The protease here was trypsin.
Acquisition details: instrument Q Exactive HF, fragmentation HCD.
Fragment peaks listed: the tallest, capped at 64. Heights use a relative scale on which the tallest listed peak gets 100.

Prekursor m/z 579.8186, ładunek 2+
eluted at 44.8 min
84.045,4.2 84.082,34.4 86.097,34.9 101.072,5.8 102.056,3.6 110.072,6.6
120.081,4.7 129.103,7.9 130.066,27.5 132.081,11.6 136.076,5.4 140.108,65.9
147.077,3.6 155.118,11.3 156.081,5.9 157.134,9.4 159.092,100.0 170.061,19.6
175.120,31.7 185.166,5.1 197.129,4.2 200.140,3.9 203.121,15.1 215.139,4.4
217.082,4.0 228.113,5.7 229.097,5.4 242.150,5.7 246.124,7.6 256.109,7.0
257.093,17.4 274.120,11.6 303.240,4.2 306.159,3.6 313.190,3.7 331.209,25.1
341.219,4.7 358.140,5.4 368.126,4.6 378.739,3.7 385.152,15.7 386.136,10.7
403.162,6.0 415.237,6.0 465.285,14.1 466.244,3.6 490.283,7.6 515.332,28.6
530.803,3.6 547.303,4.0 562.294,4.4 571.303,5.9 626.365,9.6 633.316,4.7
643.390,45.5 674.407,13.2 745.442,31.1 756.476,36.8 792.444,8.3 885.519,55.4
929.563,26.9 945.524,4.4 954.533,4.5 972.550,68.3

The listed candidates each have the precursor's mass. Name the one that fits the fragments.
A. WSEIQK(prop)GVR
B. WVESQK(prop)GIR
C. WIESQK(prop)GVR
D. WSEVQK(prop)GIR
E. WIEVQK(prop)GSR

Best fit: A
The b and y ions that match come to 10 for A, 2 for B, 5 for C, 7 for D and 2 for E.

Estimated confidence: strong
Peaks accounted for: y1 (175.120) | y3 (331.209) | y4 (515.332) | y5 (643.390) | y6 (756.476) | y6^2 (378.739) | y7 (885.519) | y8 (972.550) | b2 (274.120) | b3 (403.162) | y5-NH3 (626.365) | y8-H2O (954.533) | b2-H2O (256.109) | b3-H2O (385.152) | a2 (246.124) | parent-NH3^2 (571.303) | internal SE (217.082) | internal IQ (242.150) | internal QK(prop) (313.190) | internal K(prop)GV (341.219) | imm. E-H2O (84.045) | imm. L/I (86.097) | imm. Q (101.072) | imm. E (102.056) | imm. W (159.092)